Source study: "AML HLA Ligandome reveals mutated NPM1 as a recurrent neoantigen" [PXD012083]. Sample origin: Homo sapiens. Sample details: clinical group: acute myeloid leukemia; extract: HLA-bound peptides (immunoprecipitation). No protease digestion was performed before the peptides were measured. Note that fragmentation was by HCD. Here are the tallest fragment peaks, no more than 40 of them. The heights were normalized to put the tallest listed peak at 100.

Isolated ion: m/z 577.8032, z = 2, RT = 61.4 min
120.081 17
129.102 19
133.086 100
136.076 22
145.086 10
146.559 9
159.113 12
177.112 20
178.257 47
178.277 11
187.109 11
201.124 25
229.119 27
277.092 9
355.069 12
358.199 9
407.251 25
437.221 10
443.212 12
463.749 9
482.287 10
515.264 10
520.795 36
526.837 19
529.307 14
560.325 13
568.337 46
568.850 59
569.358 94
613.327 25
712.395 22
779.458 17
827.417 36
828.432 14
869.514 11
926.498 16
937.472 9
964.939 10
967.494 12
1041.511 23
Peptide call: IDVDVMARHV
P(correct): 0.99
Molecular formula: C49H83N15O15S
Explained intensity: 23%
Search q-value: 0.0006
From protein: Dephospho-CoA kinase domain-containing protein (DCAKD, Q8WVC6)
Position in protein: 29-38
Order taken from the database: A7-V10
Explained peaks: y4+ 482.287 | y5+ 613.327 | y6+ 712.395 | y7+ 827.417 | y8+ 926.498 | y8++ 463.749 | y9+ 1041.511 | b2+ 229.119 | b4+ 443.212 | a2+ 201.124